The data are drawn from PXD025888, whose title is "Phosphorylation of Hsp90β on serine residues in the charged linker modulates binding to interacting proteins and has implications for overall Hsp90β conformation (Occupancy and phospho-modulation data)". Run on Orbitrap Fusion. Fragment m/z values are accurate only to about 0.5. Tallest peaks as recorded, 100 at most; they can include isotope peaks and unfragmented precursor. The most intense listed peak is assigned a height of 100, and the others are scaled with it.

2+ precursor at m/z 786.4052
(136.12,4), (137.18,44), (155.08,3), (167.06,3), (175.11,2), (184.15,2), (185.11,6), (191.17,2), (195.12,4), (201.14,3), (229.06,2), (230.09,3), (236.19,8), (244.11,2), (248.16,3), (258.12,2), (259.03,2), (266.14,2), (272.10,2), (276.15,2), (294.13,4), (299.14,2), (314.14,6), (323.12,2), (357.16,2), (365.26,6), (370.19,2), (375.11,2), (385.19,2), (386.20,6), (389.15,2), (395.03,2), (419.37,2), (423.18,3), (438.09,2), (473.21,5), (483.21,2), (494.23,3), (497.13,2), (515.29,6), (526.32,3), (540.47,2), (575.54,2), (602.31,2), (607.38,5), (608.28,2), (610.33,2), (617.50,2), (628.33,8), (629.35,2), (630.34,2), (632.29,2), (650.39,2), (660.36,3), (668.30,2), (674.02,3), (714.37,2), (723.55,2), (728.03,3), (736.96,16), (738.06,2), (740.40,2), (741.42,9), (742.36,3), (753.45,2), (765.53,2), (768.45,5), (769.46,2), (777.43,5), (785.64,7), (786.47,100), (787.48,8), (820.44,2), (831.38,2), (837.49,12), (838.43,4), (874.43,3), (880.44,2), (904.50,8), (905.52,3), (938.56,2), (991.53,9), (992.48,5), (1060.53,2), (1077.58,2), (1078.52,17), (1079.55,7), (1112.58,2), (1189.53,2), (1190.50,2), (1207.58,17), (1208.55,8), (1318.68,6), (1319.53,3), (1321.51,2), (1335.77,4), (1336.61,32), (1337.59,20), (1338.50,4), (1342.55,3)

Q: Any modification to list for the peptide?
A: Yes, specifically a heavy SILAC label on K2 and a heavy SILAC label on R13.

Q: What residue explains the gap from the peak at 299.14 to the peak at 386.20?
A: Gap of 87.06 observed, consistent with residue mass 87.03 for serine (S).

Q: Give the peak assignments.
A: 136.12 -> imm. Y, 185.11 -> y1, 236.19 -> b2, 299.14 -> y2, 365.26 -> b3, 386.20 -> y3, 494.23 -> b4, 515.29 -> y4, 610.33 -> y5-H2O, 628.33 -> y5, 629.35 -> y5 M+1, 650.39 -> b6-H2O, 668.30 -> b6, 736.96 -> y12++, 741.42 -> y6, 742.36 -> y6 M+1, 777.43 -> parent-H2O++, 831.38 -> b7, 904.50 -> y7, 905.52 -> y7 M+1, 991.53 -> y8, 992.48 -> y8 M+1, 1060.53 -> y9-H2O, 1078.52 -> y9, 1079.55 -> y9 M+1, 1189.53 -> y10-H2O, 1190.50 -> y10-H2O M+1, 1207.58 -> y10, 1208.55 -> y10 M+1, 1318.68 -> y11-H2O, 1336.61 -> y11, 1337.59 -> y11 M+1

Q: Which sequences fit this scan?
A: VK[Label:13C(6)15N(2)]EESSYILESNR[Label:13C(6)15N(4)] [firm]

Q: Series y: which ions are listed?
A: y1, y2, y3, y4, y5, y6, y7, y8, y9, y10, y11 and y12.